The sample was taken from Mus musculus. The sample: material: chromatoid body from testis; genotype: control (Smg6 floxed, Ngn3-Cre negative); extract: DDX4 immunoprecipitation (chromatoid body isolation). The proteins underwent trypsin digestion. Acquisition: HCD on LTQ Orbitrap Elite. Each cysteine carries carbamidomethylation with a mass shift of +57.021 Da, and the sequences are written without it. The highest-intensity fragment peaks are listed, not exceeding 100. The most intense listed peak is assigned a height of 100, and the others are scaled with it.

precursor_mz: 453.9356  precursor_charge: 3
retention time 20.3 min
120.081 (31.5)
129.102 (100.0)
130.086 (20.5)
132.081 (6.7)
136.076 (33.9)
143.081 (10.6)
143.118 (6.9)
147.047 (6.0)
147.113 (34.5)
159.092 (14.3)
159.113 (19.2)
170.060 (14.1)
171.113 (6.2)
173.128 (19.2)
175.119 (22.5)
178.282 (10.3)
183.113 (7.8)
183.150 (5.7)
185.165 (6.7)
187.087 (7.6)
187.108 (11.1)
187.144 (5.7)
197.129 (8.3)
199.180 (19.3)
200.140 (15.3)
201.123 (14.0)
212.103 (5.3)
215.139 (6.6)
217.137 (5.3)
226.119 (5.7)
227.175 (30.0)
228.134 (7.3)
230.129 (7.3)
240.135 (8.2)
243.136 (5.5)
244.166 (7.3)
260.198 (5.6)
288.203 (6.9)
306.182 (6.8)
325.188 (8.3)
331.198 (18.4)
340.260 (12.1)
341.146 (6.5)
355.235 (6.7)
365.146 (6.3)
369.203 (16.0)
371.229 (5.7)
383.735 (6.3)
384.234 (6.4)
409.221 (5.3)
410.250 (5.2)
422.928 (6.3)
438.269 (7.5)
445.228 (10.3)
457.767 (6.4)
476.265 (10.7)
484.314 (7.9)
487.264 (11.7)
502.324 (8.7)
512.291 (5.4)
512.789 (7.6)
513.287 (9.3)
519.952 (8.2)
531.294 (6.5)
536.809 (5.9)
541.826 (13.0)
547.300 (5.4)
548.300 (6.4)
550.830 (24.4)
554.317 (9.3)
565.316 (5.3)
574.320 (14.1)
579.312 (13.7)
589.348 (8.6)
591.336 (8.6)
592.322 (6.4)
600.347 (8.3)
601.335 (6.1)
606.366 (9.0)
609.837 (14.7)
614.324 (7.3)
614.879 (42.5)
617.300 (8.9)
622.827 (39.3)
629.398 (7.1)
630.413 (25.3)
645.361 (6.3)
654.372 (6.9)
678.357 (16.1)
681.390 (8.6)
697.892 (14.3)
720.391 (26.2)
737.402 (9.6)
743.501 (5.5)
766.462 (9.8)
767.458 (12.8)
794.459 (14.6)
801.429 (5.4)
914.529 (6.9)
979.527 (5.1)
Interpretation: MKEDLIKELIK
Chance of being right: 0.99
Runners-up: -
Explained intensity: 26% | Protein match: Kinesin-like protein KIF27 (Kif27, Q7M6Z4) | Neutral mass: 1358.785 Da | Order not fixed by the main ion series: E3-L5
Ion assignments: {"y(1)+ +K": 147.11, "y(2)+ +I": 260.20, "y(3)++ +L": 187.14, "y(4)+ +E": 502.32, "y(5)+ +K": 630.41, "y(6)+ +I": 743.50, "y(9)++ +EDL": 550.83, "y(10)++ +K": 614.88, "b(5)+": 617.30, "y(1)-H2O+": 129.10, "y(1)-NH3+": 130.09, "y(4)-H2O+": 484.31, "y(9)-H2O++": 541.83, "y(10)-NH3++": 606.37}